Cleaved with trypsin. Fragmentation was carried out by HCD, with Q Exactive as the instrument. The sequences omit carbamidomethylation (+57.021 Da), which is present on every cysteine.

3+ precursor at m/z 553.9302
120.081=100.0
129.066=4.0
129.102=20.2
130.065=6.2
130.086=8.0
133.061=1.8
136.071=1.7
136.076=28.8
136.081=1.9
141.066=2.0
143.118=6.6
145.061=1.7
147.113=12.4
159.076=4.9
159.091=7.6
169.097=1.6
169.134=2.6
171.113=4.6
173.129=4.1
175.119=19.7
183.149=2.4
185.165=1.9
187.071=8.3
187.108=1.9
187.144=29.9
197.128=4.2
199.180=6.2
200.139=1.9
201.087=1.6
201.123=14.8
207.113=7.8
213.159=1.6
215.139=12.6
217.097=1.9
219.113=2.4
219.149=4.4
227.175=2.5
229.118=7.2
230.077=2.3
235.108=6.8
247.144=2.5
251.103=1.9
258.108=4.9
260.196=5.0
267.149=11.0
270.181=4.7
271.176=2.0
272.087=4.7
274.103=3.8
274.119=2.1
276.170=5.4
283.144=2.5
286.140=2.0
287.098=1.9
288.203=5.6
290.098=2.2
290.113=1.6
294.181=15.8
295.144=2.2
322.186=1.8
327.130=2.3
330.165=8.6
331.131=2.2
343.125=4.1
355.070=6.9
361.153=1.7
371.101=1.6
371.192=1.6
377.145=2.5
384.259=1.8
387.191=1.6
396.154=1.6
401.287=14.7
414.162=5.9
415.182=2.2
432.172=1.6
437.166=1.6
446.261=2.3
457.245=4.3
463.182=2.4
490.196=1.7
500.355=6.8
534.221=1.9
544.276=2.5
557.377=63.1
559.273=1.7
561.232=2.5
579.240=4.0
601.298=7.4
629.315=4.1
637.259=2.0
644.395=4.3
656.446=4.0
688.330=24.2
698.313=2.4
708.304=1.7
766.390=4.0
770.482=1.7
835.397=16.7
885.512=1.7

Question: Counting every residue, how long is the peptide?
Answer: 15 residues.

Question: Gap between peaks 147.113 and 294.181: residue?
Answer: Delta = 147.068; match: phenylalanine (F) (residue mass 147.068).

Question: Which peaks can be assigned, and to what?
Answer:
y1 +K	147.11
y2 +F	294.18
y3 +Y	457.25
y4 +S	544.28
y5 +G	601.30
y6 +S	688.33
y7 +F	835.40
b2 +FF	295.14
y1-H2O	129.10
y1-NH3	130.09
y2-H2O	276.17
b6-H2O	637.26
b7-H2O	708.30
a2	267.15
internal DAA	258.11
internal SSD-H2O	272.09
internal SDA	274.10
internal SSD	290.10
internal FSSD	437.17
imm(F)	120.08
imm(Y)	136.08

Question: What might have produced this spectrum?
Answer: FFSSDAAVFSGSYFK [99%]

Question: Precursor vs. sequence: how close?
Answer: By calculation the m/z is 553.9278, which means an error of +4.3 ppm.

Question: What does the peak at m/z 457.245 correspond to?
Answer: The peak at m/z 457.245 is assigned to y3, which represents the last 3 residues (YFK), charge 1+.

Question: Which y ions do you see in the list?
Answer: y1, y2, y3, y4, y5, y6 and y7.

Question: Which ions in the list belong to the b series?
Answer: b2.